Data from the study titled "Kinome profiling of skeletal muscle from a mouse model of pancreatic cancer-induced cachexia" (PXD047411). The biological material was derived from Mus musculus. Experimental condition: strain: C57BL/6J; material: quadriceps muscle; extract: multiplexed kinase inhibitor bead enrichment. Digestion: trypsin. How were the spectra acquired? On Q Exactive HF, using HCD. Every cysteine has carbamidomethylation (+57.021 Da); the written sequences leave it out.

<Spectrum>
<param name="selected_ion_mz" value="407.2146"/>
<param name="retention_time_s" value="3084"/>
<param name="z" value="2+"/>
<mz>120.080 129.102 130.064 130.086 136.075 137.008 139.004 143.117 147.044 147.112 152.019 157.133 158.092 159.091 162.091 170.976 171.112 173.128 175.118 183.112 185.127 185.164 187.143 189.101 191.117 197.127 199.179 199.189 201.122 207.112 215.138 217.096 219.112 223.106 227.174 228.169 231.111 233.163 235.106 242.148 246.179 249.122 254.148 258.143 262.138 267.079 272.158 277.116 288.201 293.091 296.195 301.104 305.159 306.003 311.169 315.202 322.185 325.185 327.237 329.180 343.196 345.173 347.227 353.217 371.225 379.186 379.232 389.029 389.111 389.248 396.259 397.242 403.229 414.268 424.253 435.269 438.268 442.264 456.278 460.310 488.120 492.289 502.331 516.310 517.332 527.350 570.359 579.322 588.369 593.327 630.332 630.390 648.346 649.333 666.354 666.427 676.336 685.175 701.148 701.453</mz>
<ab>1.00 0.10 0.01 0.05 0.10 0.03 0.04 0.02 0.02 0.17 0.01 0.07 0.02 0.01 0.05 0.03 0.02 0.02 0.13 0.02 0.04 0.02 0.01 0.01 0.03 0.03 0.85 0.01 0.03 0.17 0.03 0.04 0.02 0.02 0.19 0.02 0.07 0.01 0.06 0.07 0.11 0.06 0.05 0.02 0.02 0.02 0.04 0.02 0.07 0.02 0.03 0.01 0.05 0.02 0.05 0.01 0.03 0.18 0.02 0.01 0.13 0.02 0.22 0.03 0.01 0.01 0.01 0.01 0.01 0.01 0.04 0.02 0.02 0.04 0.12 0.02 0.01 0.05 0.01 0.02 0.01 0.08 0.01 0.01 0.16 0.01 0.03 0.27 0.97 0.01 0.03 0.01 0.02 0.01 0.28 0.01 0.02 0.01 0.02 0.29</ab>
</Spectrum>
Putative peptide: FSSGLFR
Confidence: 99%
Chemical formula: C38H56N10O10
Explained intensity: 29%
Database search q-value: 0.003
Termini: one end was not made by the enzyme
Residues the ladder does not order: none
Fragment matches: y_1 at 175.12 | y_2 at 322.19 | y_3 at 435.27 | y_4 at 492.29 | y_5 at 579.32 | y_6 at 666.35 | b_2 at 235.11 | y_1-NH3 at 158.09 | y_2-NH3 at 305.16 | y_6-H2O at 648.35 | y_6-NH3 at 649.33 | b_2-H2O at 217.10 | a_2 at 207.11 | SGL internal at 258.14 | SSGL internal at 345.17 | immonium F at 120.08